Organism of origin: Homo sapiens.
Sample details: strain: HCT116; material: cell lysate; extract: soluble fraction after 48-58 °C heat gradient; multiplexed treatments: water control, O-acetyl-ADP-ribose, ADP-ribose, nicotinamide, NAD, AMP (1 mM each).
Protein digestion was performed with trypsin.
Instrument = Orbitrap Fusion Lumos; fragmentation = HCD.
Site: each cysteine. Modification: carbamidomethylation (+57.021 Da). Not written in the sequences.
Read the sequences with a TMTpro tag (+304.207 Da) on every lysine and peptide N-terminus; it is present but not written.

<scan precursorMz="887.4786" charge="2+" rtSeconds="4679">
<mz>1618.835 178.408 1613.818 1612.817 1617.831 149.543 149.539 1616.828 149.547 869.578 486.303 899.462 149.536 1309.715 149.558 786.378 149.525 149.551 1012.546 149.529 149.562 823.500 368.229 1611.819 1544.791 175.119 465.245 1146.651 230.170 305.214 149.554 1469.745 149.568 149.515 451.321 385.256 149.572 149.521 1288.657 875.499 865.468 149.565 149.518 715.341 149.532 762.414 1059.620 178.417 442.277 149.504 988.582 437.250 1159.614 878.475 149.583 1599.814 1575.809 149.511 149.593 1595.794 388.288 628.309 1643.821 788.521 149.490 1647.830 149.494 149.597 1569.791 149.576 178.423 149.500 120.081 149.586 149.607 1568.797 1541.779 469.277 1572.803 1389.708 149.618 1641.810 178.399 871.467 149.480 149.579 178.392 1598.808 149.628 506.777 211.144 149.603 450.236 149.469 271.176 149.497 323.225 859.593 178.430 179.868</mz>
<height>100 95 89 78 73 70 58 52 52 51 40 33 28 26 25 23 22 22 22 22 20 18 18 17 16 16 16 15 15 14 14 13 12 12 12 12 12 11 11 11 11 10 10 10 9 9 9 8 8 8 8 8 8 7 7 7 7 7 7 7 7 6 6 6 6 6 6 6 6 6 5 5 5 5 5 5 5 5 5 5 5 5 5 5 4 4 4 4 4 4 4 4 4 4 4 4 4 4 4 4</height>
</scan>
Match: CYSAIIFETPLR (high)
PTMs: only the fixed ones; Molecular formula: C75[13C]7H129N17[15N]2O22S; Precursor error: -1.7 ppm; Explained intensity: 21%; Protein: Eukaryotic translation initiation factor 4 gamma 1 (EIF4G1, Q04637); Neutral mass: 1772.943 Da; Residues whose order the peaks leave open: P10-L11
Identified fragments: 175.12 = y(1); 385.26 = y(3); 486.30 = y(4); 762.41 = y(6); 875.50 = y(7); 988.58 = y(8); 1059.62 = y(9); 1146.65 = y(10); 1309.72 = y(11); 465.25 = b(1); 628.31 = b(2); 715.34 = b(3); 786.38 = b(4); 899.46 = b(5); 1012.55 = b(6); 1159.61 = b(7); 1288.66 = b(8); 1389.71 = b(9); 271.18 = y(2)-NH3; 368.23 = y(3)-NH3; 469.28 = y(4)-NH3; 437.25 = a(1); 871.47 = a(5); 878.48 = prec-H2O++; 120.08 = immonium F; 305.21 = cleaved tag